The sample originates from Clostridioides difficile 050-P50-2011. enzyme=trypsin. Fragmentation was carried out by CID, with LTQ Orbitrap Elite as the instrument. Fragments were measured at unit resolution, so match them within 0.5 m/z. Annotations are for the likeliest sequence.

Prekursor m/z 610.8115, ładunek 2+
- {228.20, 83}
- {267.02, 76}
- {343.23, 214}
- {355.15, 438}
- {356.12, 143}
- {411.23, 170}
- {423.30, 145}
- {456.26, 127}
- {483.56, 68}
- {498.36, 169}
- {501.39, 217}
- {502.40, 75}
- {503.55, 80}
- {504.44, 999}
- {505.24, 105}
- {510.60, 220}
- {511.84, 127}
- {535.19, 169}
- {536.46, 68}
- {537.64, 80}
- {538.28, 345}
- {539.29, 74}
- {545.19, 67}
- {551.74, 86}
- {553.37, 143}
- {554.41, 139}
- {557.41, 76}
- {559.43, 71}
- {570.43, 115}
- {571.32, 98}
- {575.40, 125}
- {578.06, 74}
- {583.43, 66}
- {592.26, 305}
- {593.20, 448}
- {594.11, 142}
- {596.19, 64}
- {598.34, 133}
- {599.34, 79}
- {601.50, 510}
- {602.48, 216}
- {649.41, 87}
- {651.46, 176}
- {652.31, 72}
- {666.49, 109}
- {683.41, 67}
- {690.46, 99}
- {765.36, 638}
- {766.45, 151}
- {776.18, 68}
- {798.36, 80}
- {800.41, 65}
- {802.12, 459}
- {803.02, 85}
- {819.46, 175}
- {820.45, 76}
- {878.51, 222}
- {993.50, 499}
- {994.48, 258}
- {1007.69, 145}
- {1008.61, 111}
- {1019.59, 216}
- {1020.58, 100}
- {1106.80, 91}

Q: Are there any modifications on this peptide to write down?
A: Modifications to report: none.

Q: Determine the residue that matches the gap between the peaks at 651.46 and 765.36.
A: The gap comes to 113.90. The residue that fits is asparagine (N), residue mass 114.04.

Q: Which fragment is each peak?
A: y3 +FEK = 423.30, y4 +D = 538.28, y5 +I = 651.46, y6 +N = 765.36, y7 +L = 878.51, y8 +D = 993.50, b2 +LN = 228.20, b3 +D = 343.23, b4 +L = 456.26, b5 +N = 570.43, b6 +I = 683.41, b7 +D = 798.36, b5-NH3 = 553.37, b6-NH3 = 666.49, precursor-H2O²⁺ = 601.50, y4 13C = 539.29, y5 13C = 652.31, y6 13C = 766.45, y8 13C = 994.48

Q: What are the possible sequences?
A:
  LNDLNIDFEK [almost certain]

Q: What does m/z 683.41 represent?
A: Assignment for m/z 683.41: b6, i.e. the first 6 residues (LNDLNI), charge 1+.